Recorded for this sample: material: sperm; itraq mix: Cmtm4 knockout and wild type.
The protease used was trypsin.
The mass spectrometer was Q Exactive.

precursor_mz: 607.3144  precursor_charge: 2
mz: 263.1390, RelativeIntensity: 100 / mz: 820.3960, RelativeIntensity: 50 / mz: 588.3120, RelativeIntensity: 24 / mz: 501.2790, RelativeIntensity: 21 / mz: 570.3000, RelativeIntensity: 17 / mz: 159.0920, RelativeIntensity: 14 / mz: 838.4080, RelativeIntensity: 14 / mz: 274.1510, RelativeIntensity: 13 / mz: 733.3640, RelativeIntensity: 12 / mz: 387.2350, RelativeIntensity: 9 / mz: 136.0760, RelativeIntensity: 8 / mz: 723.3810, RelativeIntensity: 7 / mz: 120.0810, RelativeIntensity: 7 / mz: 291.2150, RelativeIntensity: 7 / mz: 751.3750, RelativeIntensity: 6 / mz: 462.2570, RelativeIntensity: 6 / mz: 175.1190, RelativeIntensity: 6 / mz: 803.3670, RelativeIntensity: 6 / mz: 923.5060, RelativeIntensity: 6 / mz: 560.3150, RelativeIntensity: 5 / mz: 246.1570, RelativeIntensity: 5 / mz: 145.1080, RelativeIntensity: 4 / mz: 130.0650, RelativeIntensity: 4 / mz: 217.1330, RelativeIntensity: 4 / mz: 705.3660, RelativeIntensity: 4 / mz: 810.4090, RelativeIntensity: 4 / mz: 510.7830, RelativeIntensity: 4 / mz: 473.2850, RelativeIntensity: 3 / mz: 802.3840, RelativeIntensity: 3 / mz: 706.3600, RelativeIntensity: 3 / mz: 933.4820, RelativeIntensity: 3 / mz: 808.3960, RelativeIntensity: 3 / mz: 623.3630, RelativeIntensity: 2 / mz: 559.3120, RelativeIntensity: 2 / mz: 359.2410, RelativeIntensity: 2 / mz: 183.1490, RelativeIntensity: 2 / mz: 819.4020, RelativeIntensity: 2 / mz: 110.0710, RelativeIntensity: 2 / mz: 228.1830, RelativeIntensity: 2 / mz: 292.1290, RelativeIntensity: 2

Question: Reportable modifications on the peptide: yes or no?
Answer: Yes. The peptide carries the following: an iTRAQ 4-plex tag on the N-terminus.

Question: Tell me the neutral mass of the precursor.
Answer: 1212.614 Da, where the mass equals 2 times (m/z − 1.00728).

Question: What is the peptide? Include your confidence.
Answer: (itraq4)-ELNSYSIPF - 99%

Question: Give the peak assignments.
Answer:
y2	263.1390
b1	274.1510
b2	387.2350
b3	501.2790
b4	588.3120
b5	751.3750
b6	838.4080
b4-18	570.3000
b5-18	733.3640
b6-18	820.3960
b7-18	933.4820
a1	246.1570
a2	359.2410
a3	473.2850
a4	560.3150
a5	723.3810
a6	810.4090
immonium F	120.0810
immonium Y	136.0760
intact tag	145.1080

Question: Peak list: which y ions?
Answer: y2.